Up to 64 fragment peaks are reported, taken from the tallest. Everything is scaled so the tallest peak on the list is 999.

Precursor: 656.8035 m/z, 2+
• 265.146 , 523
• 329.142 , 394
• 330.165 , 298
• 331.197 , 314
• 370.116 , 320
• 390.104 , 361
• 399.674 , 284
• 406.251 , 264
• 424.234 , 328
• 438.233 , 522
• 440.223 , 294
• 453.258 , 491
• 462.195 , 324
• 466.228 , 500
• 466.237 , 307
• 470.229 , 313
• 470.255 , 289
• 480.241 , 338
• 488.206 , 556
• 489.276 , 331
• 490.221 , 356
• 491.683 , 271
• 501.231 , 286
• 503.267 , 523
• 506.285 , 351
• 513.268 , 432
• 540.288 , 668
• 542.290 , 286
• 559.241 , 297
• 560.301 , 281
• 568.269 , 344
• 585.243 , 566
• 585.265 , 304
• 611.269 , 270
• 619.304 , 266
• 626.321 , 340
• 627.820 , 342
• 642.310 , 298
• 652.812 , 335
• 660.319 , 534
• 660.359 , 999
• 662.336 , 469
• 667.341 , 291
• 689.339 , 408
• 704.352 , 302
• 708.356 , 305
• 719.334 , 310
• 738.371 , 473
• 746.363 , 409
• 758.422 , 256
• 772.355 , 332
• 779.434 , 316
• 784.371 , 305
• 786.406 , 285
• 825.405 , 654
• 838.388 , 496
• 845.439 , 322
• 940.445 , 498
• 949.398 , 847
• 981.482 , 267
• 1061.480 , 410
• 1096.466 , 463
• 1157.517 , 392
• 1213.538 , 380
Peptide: VGDTDSAVETYR
P(correct): 90%
Modified residues: none
Elemental formula: C54H85N15O23
Monoisotopic mass: 1311.5943 Da
Explained intensity: 13%
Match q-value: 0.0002
Ions assigned: 488.21 [b5] | 568.27 [y4] | 667.34 [y5] | 738.37 [y6] | 825.41 [y7] | 940.45 [y8] | 1213.54 [y11]

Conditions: The sample was obtained from Arabidopsis thaliana. Sample details: extract: IgG bead affinity purification, in-gel tryptic digest. The protein sample was treated with trypsin for digestion. Instrument | maXis.